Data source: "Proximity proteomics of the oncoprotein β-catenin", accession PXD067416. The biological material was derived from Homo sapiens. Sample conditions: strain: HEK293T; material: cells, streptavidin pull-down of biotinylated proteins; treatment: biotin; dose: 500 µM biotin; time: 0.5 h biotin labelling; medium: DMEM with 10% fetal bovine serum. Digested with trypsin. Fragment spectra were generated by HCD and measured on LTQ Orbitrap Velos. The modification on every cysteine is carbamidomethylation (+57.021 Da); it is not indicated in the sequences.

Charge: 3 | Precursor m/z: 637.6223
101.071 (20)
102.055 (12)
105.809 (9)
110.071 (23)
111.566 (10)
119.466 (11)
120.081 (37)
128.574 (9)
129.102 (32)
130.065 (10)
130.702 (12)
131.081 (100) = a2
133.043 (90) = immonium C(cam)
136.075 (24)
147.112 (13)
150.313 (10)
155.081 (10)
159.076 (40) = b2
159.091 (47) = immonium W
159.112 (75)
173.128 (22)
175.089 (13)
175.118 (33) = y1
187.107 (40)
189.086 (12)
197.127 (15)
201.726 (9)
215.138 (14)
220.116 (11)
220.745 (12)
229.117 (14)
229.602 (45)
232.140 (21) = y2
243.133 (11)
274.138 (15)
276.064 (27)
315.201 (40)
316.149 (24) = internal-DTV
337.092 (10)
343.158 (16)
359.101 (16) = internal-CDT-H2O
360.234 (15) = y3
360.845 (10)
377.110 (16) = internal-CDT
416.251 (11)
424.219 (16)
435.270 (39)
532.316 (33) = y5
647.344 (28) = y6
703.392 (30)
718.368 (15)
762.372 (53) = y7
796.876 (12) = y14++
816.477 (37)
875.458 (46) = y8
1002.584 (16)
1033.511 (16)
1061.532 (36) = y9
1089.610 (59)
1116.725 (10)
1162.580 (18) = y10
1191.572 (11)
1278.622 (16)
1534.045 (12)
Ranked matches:
- SACDTVDTWLDDTAKGR 99%
Modifications: only the fixed ones | Molecular formula: C78H123N23O31S | Calculated monoisotopic mass: 1909.8476 Da | Explained intensity: 40% | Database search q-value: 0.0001 | From protein: Cytoplasmic dynein 1 heavy chain 1 (DYNC1H1, Q14204) | Location: 4214-4230 | Organism: Homo sapiens